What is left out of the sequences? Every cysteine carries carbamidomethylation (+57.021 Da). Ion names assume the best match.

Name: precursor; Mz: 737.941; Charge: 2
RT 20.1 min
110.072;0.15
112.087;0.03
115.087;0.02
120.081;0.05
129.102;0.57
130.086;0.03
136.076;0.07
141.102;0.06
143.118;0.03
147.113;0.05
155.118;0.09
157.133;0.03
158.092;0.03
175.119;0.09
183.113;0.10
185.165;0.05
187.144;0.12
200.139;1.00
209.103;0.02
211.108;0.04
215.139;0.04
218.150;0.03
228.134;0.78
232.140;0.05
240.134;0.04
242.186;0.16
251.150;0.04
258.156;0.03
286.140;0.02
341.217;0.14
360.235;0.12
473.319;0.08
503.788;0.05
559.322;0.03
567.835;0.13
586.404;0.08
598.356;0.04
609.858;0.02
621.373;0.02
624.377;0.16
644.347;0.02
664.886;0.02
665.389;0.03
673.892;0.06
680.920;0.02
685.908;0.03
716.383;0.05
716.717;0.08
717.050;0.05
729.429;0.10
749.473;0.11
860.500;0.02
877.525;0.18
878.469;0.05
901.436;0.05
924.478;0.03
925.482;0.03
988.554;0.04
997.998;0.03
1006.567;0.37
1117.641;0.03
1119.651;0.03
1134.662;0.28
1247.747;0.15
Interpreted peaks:
- imm R-NH3, 112.087
- y1-H2O, 129.102
- y1-NH3, 130.086
- imm Y, 136.076
- y1, 147.113
- a2, 200.139
- b2-NH3, 211.108
- b2, 228.134
- internal IK, 242.186
- b3, 341.217
- y3, 360.235
- y4, 473.319
- y8^2, 503.788
- y9-NH3^2, 559.322
- y9^2, 567.835
- y5, 586.404
- b5, 598.356
- y10^2, 624.377
- b11^2, 664.886
- b11^2 M+1, 665.389
- y11^2, 680.920
- prec-NH3^2, 729.429
- y6, 749.473
- y7-NH3, 860.500
- y7, 877.525
- y8-H2O, 988.554
- y8, 1006.567
- y9-NH3, 1117.641
- y9, 1134.662
- y10, 1247.747
Candidates:
#1 NIIKEQYLLGRK 99%
Formula: C67H115N19O18 | Share of listed intensity explained: 75% | Protein match: Thiol:disulfide interchange protein (dsbC, B6EMW9) | Protein's organism: Aliivibrio salmonicida | Stretches of unproven order: G10-R11

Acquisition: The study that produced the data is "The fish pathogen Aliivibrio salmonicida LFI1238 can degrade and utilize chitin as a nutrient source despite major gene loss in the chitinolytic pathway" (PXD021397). Taxon: Aliivibrio salmonicida LFI1238. The sample: strain: LFI1238; medium: minimal medium with 1% beta-chitin as sole carbon source; time: mid-exponential phase. Cleaved with trypsin. The peptide ions were fragmented by HCD; the mass spectrometer was Q Exactive.